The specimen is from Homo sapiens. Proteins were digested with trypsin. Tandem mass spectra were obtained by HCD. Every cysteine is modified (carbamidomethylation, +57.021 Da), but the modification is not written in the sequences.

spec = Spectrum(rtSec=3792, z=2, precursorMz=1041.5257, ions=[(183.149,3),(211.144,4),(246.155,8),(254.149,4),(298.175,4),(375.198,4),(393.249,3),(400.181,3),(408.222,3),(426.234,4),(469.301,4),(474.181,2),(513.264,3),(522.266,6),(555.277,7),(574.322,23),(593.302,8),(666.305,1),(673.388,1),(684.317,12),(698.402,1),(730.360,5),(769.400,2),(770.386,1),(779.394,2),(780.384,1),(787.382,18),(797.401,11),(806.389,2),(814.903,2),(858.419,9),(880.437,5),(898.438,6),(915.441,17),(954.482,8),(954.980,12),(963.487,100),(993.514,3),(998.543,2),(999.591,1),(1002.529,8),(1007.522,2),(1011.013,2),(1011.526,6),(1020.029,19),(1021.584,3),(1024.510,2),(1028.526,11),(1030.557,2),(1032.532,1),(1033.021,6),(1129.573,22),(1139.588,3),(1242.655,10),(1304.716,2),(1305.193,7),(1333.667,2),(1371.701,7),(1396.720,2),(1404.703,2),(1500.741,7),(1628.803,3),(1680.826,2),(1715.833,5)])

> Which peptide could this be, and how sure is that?
[Carbamyl]-IPLSQEEITLQGHAFEAR
Estimated confidence: 90%
Other candidates: none

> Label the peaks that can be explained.
| m/z | ion |
|---|---|
| 183.149 | internal PL-CO |
| 211.144 | internal PL |
| 246.155 | y2 |
| 254.149 | b2 |
| 298.175 | internal PLS |
| 375.198 | y3 |
| 426.234 | internal PLSQ |
| 474.181 | internal SQEE |
| 522.266 | y4 |
| 555.277 | internal PLSQE |
| 593.302 | y5 |
| 684.317 | internal PLSQEE |
| 730.360 | y6 |
| 787.382 | y7 |
| 806.389 | y14-NH3^2 |
| 814.903 | y14^2 |
| 858.419 | y15^2 |
| 915.441 | y8 |
| 954.482 | b17^2 |
| 954.980 | y17-NH3^2 |
| 963.487 | y17^2 |
| 1028.526 | y9 |
| 1032.532 | precursor-H2O^2 |
| 1033.021 | precursor-NH3^2 |
| 1129.573 | y10 |
| 1242.655 | y11 |
| 1371.701 | y12 |
| 1500.741 | y13 |
| 1628.803 | y14 |
| 1715.833 | y15 |